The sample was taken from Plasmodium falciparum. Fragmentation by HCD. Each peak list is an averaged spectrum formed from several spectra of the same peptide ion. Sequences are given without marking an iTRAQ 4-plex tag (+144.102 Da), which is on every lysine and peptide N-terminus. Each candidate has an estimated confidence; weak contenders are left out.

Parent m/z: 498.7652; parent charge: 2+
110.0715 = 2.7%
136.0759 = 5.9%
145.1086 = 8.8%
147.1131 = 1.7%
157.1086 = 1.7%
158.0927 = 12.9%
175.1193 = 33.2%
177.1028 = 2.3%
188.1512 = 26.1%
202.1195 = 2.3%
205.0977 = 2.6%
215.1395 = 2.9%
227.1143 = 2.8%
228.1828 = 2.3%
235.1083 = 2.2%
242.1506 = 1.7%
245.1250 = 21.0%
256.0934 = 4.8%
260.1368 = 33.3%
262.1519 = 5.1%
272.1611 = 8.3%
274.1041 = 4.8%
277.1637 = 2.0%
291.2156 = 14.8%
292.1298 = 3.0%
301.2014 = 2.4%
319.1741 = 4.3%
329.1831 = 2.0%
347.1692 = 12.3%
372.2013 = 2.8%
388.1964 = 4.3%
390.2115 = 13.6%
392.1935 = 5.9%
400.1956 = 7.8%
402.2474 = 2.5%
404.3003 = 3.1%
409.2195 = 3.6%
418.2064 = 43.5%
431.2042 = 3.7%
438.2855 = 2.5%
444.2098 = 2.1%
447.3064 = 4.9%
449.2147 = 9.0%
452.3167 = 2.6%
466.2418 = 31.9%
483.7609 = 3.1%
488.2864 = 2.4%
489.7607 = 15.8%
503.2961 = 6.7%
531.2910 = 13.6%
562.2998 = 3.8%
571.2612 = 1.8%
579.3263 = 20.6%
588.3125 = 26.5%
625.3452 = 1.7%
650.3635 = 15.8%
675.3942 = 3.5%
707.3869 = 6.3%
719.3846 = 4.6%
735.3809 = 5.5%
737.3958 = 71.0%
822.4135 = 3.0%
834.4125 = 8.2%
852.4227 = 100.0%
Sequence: DSAIGFSR
Confidence in the match: very high, 99%
Modified residues: only the fixed ones | Formula: C40[13C]3H69N12[15N]O14 | Calculated monoisotopic mass: 995.5158 Da | Share of listed intensity explained: 67% | Backbone bonds with an ion: 7 of 7
Ions assigned: 737.3958 y7, 418.2064 b3, 260.1368 b1, 175.1193 y1, 466.2418 y4, 588.3125 b5, 245.1250 y2-NH3, 579.3263 y5, 650.3635 y6, 489.7607 prec-H2O(2+), 531.2910 b4, 390.2115 a3, 158.0927 y1-NH3, 347.1692 b2, 449.2147 y4-NH3, 145.1086 tag ion, 272.1611 internal SAI, 400.1956 b3-H2O, 503.2961 a4, 707.3869 a6, 392.1935 y3-NH3, 735.3809 b6, 262.1519 y2, 719.3846 y7-H2O, 319.1741 a2, 562.2998 y5-NH3, 409.2195 y3, 292.1298 internal GFS, 822.4135 b7, 205.0977 internal GF, 177.1028 internal GF-CO, 235.1083 internal FS, 329.1831 internal SAIG, 242.1506 internal AIG, 157.1086 y1-H2O